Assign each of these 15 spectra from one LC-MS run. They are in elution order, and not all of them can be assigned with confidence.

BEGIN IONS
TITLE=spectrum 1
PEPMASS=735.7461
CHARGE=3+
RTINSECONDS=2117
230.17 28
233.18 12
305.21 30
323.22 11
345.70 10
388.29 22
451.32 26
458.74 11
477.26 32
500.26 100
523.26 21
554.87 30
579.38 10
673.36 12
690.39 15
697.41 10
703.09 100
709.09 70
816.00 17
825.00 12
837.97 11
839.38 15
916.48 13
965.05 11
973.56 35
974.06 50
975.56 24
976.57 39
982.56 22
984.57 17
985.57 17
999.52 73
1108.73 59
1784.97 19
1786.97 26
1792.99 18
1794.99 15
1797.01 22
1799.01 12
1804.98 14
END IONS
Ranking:
- [TMTpro]-GDGRPET[Phospho]PK[TMTpro]QK[TMTpro]: 0.99
Mass error: +1.3 ppm; Bonds covered: 6 of 10; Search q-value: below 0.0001; From protein: Nipped-B-like protein (NIPBL, Q6KC79)
Annotated peaks: 500.26 b7-H3PO4++, 703.09 precursor-H3PO4+++, 999.52 b7-H3PO4, 1108.73 y4, 477.26 b2, 554.87 y4++, 305.21 cleaved tag, 451.32 y1, 816.00 y9-H3PO4++, 690.39 b4, 916.48 b6, 673.36 b4-NH3, 458.74 b6++, 345.70 b4++, 579.38 y2

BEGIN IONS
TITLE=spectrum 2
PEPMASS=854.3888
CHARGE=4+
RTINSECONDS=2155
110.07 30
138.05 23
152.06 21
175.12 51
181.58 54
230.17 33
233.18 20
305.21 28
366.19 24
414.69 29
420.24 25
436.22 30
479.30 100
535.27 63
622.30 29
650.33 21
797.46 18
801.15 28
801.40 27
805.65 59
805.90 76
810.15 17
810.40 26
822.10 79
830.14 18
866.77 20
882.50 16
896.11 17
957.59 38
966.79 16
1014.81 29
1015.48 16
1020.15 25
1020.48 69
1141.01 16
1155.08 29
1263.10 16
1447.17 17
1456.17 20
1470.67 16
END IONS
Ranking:
- [TMTpro]-DDSHS[Phospho]AEDS[Phospho]EDEK[TMTpro]EDHK[TMTpro]NVR: 0.85
- anything else: 0.15
Mass error: +0.9 ppm; Bonds covered: 5 of 19; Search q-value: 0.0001; From protein: Nuclear ubiquitous casein and cyclin-dependent kinase substrate 1 (NUCKS1, Q9H1E3)
Annotated peaks: 479.30 y5++, 535.27 b2, 175.12 y1, 957.59 y5, 110.07 immonium H, 622.30 b3, 414.69 b5-H3PO4++, 305.21 cleaved tag, 420.24 b1

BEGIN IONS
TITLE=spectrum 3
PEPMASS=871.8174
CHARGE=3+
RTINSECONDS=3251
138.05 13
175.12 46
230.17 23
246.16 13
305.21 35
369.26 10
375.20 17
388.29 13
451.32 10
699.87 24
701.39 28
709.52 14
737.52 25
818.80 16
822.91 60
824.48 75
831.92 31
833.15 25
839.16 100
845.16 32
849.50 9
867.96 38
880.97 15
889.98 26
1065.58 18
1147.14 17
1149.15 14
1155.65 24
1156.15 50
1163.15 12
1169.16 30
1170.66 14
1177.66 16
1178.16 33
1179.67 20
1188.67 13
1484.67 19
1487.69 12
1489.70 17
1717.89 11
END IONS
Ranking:
- [TMTpro]-K[TMTpro]PLTS[Phospho]SSAAPQRPISTQR: 0.60
- [TMTpro]-K[TMTpro]PLT[Phospho]SSSAAPQRPISTQR: 0.20
- anything else: 0.20
Positional isomers that this scan does not fully resolve.
Annotated peaks, assuming the first: 839.16 precursor-H3PO4+++, 175.12 y1, 305.21 cleaved tag, 701.39 y6, 889.98 y17-H3PO4++, 737.52 b1, 699.87 y13++, 1065.58 y9-NH3, 709.52 a1, 369.26 b1++

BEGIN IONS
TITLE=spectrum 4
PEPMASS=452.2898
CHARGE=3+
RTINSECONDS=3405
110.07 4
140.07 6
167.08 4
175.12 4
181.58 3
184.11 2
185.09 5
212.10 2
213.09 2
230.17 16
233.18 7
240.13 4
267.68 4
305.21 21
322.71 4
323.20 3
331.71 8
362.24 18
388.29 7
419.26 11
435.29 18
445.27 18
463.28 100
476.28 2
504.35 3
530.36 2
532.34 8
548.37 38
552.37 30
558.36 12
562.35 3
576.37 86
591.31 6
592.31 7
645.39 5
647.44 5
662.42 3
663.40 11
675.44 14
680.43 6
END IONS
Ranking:
- [TMTpro]-GTLVQTK[TMTpro]: 0.99
Mass error: -0.1 ppm; Bonds covered: 5 of 6; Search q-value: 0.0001
Annotated peaks: 463.28 b2, 576.37 b3, 548.37 a3, 552.37 y2, 305.21 cleaved tag, 445.27 b2-H2O, 362.24 b1, 435.29 a2, 675.44 b4, 558.36 b3-H2O, 663.40 y3-NH3, 331.71 y3-H2O++, 680.43 y3, 647.44 a4, 267.68 y2-H2O++, 662.42 y3-H2O

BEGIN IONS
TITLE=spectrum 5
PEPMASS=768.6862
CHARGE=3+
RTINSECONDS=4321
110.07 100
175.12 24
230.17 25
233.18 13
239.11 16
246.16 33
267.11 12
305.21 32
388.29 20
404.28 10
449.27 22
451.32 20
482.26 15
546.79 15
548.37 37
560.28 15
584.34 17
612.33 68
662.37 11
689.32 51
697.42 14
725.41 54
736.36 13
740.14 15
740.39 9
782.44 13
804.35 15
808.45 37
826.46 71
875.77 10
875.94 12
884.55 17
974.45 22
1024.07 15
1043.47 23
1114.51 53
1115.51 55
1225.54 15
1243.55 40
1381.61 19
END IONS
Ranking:
- [TMTpro]-GSYLTHEAS[Phospho]GLDEQGEAR: 0.99
Mass error: -1.0 ppm; Bonds covered: 12 of 17; From protein: Cell adhesion molecule 4 (CADM4, Q8NFZ8)
Annotated peaks: 110.07 immonium H, 826.46 b5, 612.33 b3, 1115.51 y11-H3PO4 M+1, 725.41 b4, 1114.51 y11-H3PO4, 689.32 y6, 1243.55 y12-H3PO4, 808.45 b5-H2O, 246.16 y2, 305.21 cleaved tag, 175.12 y1, 1043.47 y10-H3PO4, 449.27 b2, 974.45 y9, 584.34 a3, 239.11 TH internal, 804.35 y7, 560.28 y5, 482.26 b6++, 546.79 b7++, 697.42 a4, 267.11 HE internal

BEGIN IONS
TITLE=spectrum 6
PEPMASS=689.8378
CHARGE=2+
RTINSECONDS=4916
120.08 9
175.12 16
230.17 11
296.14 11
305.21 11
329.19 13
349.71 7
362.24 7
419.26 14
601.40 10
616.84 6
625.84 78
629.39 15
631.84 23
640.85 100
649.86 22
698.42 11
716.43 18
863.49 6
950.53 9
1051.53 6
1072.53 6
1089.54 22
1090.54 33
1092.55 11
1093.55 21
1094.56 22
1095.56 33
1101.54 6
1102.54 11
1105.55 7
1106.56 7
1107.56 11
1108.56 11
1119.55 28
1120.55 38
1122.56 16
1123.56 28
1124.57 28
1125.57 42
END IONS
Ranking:
- [TMTpro]-GGPISFSSS[Phospho]R: 0.60
- [TMTpro]-GGPISFSS[Phospho]SR: 0.35
Positional isomers that this scan does not fully resolve.
From protein: Myosin-10 (MYH10, P35580)
Annotated peaks, assuming the first: 640.85 precursor-H3PO4++, 716.43 b5, 175.12 y1, 629.39 b4, 419.26 b2, 305.21 cleaved tag, 698.42 b5-H2O, 601.40 a4, 120.08 immonium F, 950.53 b7, 362.24 b1, 863.49 b6

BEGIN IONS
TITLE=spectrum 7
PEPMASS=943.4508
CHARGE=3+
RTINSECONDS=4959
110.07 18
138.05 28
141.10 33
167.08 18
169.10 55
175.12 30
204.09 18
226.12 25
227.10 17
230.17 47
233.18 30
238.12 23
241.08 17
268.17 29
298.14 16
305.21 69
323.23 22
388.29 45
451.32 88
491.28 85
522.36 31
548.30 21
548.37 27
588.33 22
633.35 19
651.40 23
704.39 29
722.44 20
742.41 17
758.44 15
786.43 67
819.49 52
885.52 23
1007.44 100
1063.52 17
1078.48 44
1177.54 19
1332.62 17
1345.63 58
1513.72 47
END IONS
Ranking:
- [TMTpro]-GEPPTPPS[Phospho]PAPAPAVAPGGSSESSSGR: 0.85
- anything else: 0.15
Mass error: -1.6 ppm; Bonds covered: 9 of 26; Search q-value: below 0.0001; From protein: Protein capicua homolog (CIC, Q96RK0)
Annotated peaks: 1007.44 y11, 491.28 b2, 305.21 cleaved tag, 786.43 b5, 1345.63 y15, 1513.72 y17, 1078.48 y12, 175.12 y1, 268.17 PAV internal, 226.12 APG internal, 238.12 y5-H2O++, 588.33 b3, 1177.54 y13, 758.44 a5

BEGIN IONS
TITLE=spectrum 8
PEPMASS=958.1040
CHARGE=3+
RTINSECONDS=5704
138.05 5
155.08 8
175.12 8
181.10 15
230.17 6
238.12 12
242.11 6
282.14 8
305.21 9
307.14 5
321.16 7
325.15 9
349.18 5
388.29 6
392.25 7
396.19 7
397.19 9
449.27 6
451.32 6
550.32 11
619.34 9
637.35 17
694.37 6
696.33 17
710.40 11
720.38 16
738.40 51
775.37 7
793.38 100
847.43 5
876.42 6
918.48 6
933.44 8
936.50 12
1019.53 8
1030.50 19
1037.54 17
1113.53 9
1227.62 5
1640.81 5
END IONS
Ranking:
- [TMTpro]-SGTSTPTTPGSTAIT[Phospho]PGT[Phospho]PPSYSSR: 0.60
- [TMTpro]-SGTSTPTTPGS[Phospho]TAITPGT[Phospho]PPSYSSR: 0.20
- [TMTpro]-SGTSTPTTPGST[Phospho]AITPGT[Phospho]PPSYSSR: 0.15
Positional isomers that this scan does not fully resolve.
From protein: Microtubule-associated protein 2 (MAP2, P11137)
Annotated peaks, assuming the first: 793.38 y7, 738.40 b5, 1030.50 y10-H3PO4, 696.33 y6, 637.35 b4, 1037.54 b8, 720.38 b5-H2O, 936.50 b7, 710.40 a5, 550.32 b3, 305.21 cleaved tag, 619.34 b4-H2O, 397.19 y7++, 1019.53 b8-H2O, 282.14 PPS internal, 933.44 y9-H3PO4, 175.12 y1, 155.08 PG internal, 392.25 b1, 775.37 y7-H2O, 876.42 y8-H3PO4, 918.48 b7-H2O, 242.11 PGS internal, 449.27 b2, 349.18 y3

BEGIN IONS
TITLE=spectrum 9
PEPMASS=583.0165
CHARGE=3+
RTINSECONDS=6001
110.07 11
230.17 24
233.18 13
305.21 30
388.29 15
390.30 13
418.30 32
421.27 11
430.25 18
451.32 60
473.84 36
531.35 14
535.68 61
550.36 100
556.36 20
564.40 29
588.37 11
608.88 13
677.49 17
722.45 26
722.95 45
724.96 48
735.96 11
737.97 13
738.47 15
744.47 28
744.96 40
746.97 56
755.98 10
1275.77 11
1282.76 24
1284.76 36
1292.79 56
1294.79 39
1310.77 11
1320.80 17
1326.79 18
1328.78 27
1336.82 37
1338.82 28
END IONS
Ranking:
- [TMTpro]-ITS[Phospho]DRLLIK[TMTpro]: 0.65
- [TMTpro]-IT[Phospho]SDRLLIK[TMTpro]: 0.35
Positional isomers that this scan does not fully resolve.
Annotated peaks, assuming the first: 550.36 precursor-H3PO4+++, 451.32 y1, 473.84 y5++, 418.30 b1, 305.21 cleaved tag, 564.40 y2, 430.25 b5-H3PO4++, 677.49 y3, 531.35 y6++, 390.30 a1, 588.37 b3-H3PO4

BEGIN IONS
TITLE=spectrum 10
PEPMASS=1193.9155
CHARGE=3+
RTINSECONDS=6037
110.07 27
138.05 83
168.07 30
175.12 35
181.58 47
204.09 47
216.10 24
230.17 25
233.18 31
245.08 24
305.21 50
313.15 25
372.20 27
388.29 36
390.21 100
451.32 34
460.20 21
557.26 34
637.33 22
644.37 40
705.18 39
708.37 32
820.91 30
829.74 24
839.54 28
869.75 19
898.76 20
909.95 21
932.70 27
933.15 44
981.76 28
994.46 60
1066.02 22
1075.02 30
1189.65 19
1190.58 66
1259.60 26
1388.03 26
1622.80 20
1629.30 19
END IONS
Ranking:
- [TMTpro]-M[Oxidation]GQAPSQSLLPPAQDQPRS[Phospho]PVPSAFSDQSR: 0.90
Mass error: +2.7 ppm; Bonds covered: 6 of 29; From protein: Serine/arginine repetitive matrix protein 2 (SRRM2, Q9UQ35)
Annotated peaks: 390.21 y3, 1190.58 y11, 994.46 y9, 305.21 cleaved tag, 644.37 b4-CH4SO, 175.12 y1, 708.37 b4, 1075.02 y20-H3PO4++, 820.91 y15-H3PO4++, 372.20 y3-H2O, 1259.60 y12-H3PO4, 313.15 PSQ internal, 637.33 b3

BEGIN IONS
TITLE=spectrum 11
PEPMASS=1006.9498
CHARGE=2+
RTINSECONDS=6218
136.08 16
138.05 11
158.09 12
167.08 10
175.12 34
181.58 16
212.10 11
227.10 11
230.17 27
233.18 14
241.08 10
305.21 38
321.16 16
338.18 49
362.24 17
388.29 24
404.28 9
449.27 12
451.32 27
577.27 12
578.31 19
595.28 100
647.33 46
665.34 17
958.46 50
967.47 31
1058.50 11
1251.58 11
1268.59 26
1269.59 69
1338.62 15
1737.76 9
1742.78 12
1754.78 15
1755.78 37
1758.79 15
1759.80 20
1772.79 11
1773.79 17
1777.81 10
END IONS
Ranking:
- [TMTpro]-GSES[Phospho]PNSFLDQEYR: 0.99
Mass error: +0.1 ppm; Bonds covered: 7 of 13; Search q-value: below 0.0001; From protein: Connector enhancer of kinase suppressor of ras 2 (CNKSR2, Q8WXI2)
Annotated peaks: 595.28 y4, 338.18 y2, 647.33 b4-H3PO4, 305.21 cleaved tag, 175.12 y1, 1268.59 y10, 578.31 b3, 362.24 b1, 136.08 immonium Y, 321.16 y2-NH3, 449.27 b2, 158.09 y1-NH3, 577.27 y4-H2O, 212.10 PN internal

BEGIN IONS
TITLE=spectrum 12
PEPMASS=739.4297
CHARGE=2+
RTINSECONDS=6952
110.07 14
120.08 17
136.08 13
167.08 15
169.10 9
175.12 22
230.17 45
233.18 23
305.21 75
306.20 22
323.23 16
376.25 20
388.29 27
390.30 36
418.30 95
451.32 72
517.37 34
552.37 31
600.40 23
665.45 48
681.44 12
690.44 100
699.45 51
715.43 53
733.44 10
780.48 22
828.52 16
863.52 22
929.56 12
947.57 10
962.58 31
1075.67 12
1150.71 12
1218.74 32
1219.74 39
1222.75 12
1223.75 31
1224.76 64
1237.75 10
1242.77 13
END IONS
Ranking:
- [TMTpro]-LVT[Phospho]DLTK[TMTpro]: 0.99
Mass error: -0.1 ppm; Bonds covered: 6 of 6; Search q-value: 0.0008
Annotated peaks: 690.44 precursor-H3PO4++, 418.30 b1, 305.21 cleaved tag, 451.32 y1, 715.43 b4-H3PO4, 665.45 y3, 390.30 a1, 517.37 b2, 962.58 y6-H3PO4, 552.37 y2, 600.40 b3-H3PO4, 780.48 y4, 863.52 y5-H3PO4, 828.52 b5-H3PO4, 929.56 b6-H3PO4

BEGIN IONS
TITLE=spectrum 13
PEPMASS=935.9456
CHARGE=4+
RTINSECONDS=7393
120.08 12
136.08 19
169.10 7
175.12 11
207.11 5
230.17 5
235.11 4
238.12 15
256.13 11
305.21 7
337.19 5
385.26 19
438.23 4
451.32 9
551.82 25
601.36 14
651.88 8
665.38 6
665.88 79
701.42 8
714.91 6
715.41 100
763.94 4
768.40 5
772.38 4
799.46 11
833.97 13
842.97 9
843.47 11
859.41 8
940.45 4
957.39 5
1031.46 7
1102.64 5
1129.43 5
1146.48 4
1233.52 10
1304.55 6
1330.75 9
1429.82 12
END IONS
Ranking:
- [TMTpro]-K[TMTpro]YSDVEVPASVTGYSFASDGDSGTC[Carbamidomethyl]S[Phospho]PLR: 0.85
- [TMTpro]-K[TMTpro]YSDVEVPASVTGYSFASDGDSGT[Phospho]C[Carbamidomethyl]SPLR: 0.10
Positional isomers that this scan does not fully resolve.
Mass error: -1.1 ppm; Bonds covered: 11 of 28; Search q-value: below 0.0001; From protein: Alpha-adducin (ADD1, P35611)
Annotated peaks, assuming the first: 715.41 b7++, 665.88 b6++, 551.82 b4++, 136.08 immonium Y, 385.26 y3, 238.12 PAS-H2O internal, 601.36 b5++, 833.97 b10-H2O++, 1429.82 b7, 120.08 immonium F, 175.12 y1, 799.46 b9++, 256.13 PAS internal, 843.47 b10++ M+1, 1233.52 y12-H3PO4, 842.97 b10++, 1330.75 b6, 859.41 y8-H3PO4, 1031.46 y10-H3PO4, 169.10 PA internal, 305.21 cleaved tag, 1304.55 y13-H3PO4, 207.11 SF-CO internal, 1102.64 b4, 1129.43 y10, 957.39 y8, 772.38 y7-H3PO4, 1146.48 y11-H3PO4, 235.11 SF internal, 763.94 b8++

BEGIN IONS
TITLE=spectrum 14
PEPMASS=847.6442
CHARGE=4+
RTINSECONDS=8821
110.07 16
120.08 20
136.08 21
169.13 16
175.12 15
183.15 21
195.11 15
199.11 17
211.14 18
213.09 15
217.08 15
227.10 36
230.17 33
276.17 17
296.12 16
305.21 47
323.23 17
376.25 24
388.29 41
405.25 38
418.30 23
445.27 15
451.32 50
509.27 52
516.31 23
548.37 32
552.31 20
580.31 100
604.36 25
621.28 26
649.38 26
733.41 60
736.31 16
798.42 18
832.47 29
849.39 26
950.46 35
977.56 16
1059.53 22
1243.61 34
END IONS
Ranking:
- [TMTpro]-M[Oxidation]GAPESGLAEYLFDK[TMTpro]HTLGDS[Phospho]DNES: 0.30
- [TMTpro]-M[Oxidation]GAPESGLAEYLFDK[TMTpro]HT[Phospho]LGDSDNES: 0.15
- [TMTpro]-M[Oxidation]GAPESGLAEY[Phospho]LFDK[TMTpro]HTLGDSDNES: 0.10
- anything else: 0.45
Positional isomers that this scan does not fully resolve.
Annotated peaks, assuming the first: 580.31 b3, 509.27 b2, 305.21 cleaved tag, 950.46 b7, 516.31 b3-CH4SO, 136.08 immonium Y, 552.31 a3, 120.08 immonium F, 110.07 immonium H, 217.08 y2-H2O, 445.27 b2-CH4SO

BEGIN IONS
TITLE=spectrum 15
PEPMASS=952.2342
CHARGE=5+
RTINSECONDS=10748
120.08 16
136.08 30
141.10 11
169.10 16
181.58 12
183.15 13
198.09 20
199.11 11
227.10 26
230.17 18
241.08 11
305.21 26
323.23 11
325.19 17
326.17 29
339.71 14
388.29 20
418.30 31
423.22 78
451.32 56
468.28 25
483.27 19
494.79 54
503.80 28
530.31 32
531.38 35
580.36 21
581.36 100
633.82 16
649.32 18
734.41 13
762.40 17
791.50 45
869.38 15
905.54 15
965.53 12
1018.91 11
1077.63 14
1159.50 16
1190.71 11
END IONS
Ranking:
- [TMTpro]-YLPLNTALY[Phospho]EPPLDPELPALDSDGDS[Phospho]DDGEDGRGDEK[TMTpro]: 0.45
- [TMTpro]-YLPLNTALYEPPLDPELPALDS[Phospho]DGDS[Phospho]DDGEDGRGDEK[TMTpro]: 0.40
- anything else: 0.15
Positional isomers that this scan does not fully resolve.
From protein: PHD finger protein 10 (PHF10, Q8WUB8)
Annotated peaks, assuming the first: 581.36 b2, 423.22 PPLD internal, 451.32 y1, 791.50 b4, 136.08 immonium Y, 326.17 PLD internal, 305.21 cleaved tag, 468.28 b1, 580.36 y2, 483.27 y6++, 649.32 PPLDPE internal, 325.19 PLN internal, 633.82 y9++, 905.54 b5, 869.38 y14-H3PO4++, 1077.63 b7, 965.53 y6, 1190.71 b8

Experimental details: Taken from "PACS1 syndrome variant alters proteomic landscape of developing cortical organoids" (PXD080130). Biological source: Homo sapiens. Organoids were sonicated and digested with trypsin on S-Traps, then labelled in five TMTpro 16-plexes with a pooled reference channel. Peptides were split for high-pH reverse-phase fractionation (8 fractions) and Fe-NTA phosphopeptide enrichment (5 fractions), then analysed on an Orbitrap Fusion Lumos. Sample conditions: material: cortical organoids. Proteins were subjected to digestion with trypsin. Fragment spectra were generated by HCD and measured on Orbitrap Fusion Lumos.